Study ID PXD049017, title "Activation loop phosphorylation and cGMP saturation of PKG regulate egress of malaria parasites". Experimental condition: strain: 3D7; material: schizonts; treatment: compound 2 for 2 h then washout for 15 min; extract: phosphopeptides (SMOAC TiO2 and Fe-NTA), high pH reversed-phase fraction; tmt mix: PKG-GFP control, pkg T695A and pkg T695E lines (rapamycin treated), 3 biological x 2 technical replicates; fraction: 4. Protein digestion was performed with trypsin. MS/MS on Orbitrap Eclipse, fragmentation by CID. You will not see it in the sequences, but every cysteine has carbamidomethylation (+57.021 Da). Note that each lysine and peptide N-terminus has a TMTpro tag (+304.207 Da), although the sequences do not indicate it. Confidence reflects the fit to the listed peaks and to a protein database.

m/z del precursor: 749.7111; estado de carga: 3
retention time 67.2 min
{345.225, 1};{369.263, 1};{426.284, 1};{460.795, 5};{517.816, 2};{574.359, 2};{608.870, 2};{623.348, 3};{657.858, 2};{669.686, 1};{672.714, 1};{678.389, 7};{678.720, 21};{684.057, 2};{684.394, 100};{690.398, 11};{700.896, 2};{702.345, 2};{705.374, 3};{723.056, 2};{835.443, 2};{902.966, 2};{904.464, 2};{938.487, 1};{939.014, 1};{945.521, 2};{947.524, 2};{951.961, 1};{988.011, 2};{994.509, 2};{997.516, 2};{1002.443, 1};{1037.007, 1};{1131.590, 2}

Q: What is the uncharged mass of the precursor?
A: First m/z − 1.00728, then × 3: 2246.111 Da.

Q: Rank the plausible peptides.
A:
- KNS[+79.9663]NLS[+79.9663]NNYVAVR: 0.99

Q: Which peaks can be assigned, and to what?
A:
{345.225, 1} y3;{369.263, 1} b1++;{426.284, 1} b2++;{460.795, 5} b3-H3PO4++;{517.816, 2} b4-H3PO4++;{574.359, 2} b5-H3PO4++;{608.870, 2} ?;{623.348, 3} b5++;{657.858, 2} b6-H3PO4++;{669.686, 1} ?;{672.714, 1} ?;{678.389, 7} ?;{678.720, 21} ?;{684.057, 2} ?;{684.394, 100} ?;{690.398, 11} ?;{700.896, 2} ?;{702.345, 2} ?;{705.374, 3} ?;{723.056, 2} ?;{835.443, 2} y7;{902.966, 2} b10-H3PO4++;{904.464, 2} y8-H3PO4;{938.487, 1} b11-H3PO4++;{939.014, 1} ?;{945.521, 2} ?;{947.524, 2} ?;{951.961, 1} b10++;{988.011, 2} b12-H3PO4++;{994.509, 2} ?;{997.516, 2} ?;{1002.443, 1} y8;{1037.007, 1} b12++;{1131.590, 2} y10-H3PO4

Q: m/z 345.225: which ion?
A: m/z: 345.225 | Ion: y3 | Description: the last 3 residues (AVR), charge 1+

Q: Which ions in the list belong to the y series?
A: y3, y7 and y8.

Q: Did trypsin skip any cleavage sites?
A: After K1; 1 in total.